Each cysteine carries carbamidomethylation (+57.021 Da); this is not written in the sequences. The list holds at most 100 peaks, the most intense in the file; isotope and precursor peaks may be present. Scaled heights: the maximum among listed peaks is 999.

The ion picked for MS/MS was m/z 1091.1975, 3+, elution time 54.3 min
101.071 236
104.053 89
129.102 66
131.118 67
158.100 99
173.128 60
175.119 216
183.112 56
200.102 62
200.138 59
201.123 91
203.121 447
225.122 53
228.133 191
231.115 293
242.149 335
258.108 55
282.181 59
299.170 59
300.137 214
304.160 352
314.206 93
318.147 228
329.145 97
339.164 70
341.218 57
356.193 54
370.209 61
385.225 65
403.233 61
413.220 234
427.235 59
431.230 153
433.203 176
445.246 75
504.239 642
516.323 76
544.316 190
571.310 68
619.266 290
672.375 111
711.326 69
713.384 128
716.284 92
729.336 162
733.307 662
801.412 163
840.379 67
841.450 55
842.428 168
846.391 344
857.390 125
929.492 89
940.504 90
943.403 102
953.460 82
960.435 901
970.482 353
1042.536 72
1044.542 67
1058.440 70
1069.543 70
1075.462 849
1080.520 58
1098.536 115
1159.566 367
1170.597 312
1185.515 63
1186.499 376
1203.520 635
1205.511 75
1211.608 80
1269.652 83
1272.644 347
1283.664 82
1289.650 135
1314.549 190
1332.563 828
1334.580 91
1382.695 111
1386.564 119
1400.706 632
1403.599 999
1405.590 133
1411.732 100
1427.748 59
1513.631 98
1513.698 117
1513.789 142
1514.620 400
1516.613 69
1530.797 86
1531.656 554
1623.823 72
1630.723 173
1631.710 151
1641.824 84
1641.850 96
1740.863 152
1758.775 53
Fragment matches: imm Q at 101.071, imm M at 104.053, internal-SL-CO at 173.128, y1 at 175.119, internal-SL-H2O at 183.112, internal-QA at 200.102, internal-QV-CO at 200.138, internal-SL at 201.123, a2 at 203.121, internal-QV at 228.133, b2 at 231.115, internal-LQ at 242.149, internal-QE at 258.108, internal-VQA at 299.170, b3-H2O at 300.137, y2 at 304.160, internal-SLL at 314.206, b3 at 318.147, internal-QAE at 329.145, internal-LQV at 341.218, internal-QVQ at 356.193, internal-QLQ at 370.209, a4 at 403.233, b4-H2O at 413.220, b4 at 431.230, y3 at 433.203, y4 at 504.239, a5 at 516.323, b5 at 544.316, y5 at 619.266, b6 at 672.375, y6-NH3 at 716.284, y6 at 733.307, b7 at 801.412, y7 at 846.391, y8-NH3 at 943.403, y8 at 960.435, b9 at 1044.542, y9-NH3 at 1058.440, y9 at 1075.462, b10 at 1159.566, y10-H2O at 1185.515, y10-NH3 at 1186.499, y10 at 1203.520, b11 at 1272.644, y11-H2O at 1314.549, y11 at 1332.563, b12-H2O at 1382.695, y12-NH3 at 1386.564, b12 at 1400.706, y12 at 1403.599, b13 at 1513.789, y13-NH3 at 1514.620, y13 at 1531.656, b14-H2O at 1623.823, y14 at 1630.723, b14 at 1641.850, y15 at 1758.775
Best match: MVSLLQEKN[Deamidated]DLQLQVQAEQDNLNDAEER - 90%
Modified residues: deamidation on N9; Calculated monoisotopic mass: 3270.5674 Da; Precursor error: +1.0 ppm; Share of listed intensity explained: 77%; Protein match: Myosin-6 (Myh6, Q02566); Observed mass: 3270.571 Da

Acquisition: The sample is from Mus musculus. Sample conditions: material: heart. Enzyme: trypsin. Which instrument? Q Exactive.